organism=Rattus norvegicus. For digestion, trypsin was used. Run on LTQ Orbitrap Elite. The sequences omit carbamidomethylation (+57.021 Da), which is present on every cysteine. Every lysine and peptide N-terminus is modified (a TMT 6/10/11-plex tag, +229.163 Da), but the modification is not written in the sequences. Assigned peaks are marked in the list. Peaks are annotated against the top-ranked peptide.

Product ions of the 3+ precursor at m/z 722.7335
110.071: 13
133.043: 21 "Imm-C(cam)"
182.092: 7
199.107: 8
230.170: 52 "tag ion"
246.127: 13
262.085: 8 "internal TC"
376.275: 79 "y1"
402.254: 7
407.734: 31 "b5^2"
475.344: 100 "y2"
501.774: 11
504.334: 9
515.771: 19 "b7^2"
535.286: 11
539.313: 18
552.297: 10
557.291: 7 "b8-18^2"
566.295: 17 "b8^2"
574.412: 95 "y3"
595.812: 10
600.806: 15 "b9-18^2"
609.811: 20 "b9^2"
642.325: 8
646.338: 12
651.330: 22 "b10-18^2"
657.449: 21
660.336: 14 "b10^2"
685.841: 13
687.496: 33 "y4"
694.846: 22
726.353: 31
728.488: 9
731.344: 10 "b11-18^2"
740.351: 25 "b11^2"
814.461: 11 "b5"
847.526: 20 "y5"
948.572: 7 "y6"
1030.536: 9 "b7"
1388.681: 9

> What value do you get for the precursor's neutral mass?
2165.179 Da = 3 × (m/z − 1.00728).

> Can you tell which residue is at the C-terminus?
K = lysine.

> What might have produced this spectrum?
IRAEDSETSTCIVVK
Confidence in the match: 0.99

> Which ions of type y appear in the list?
y1, y2, y3, y4, y5 and y6.

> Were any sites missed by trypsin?
The chain stayed uncut after R2, which makes 1.

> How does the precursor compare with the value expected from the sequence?
The calculated m/z comes out at 722.7329, for an error of +0.9 ppm.

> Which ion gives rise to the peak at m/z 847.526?
The ion at m/z 847.526 is y5, corresponding to the last 5 residues (CIVVK), charge 1+.